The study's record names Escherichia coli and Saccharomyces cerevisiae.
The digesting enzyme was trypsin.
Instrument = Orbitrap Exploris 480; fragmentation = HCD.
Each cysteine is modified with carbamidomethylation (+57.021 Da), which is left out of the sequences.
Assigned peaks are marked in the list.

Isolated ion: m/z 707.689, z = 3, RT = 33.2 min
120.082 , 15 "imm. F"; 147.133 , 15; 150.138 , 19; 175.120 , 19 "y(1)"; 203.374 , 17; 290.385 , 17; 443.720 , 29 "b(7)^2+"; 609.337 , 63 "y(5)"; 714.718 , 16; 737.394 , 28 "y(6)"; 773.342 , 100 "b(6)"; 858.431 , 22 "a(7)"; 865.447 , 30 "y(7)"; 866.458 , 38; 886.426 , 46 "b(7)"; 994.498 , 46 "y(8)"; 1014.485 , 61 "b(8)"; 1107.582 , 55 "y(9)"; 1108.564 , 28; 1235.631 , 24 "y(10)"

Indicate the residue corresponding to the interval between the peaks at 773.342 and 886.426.
Subtraction gives 113.084, which matches the residue mass of leucine or isoleucine (L/I) (113.084).

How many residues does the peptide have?
Residues: 17.

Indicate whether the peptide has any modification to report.
Modifications to report: none.

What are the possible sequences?
#1 EREETQIQLEQQSSFLR | 99%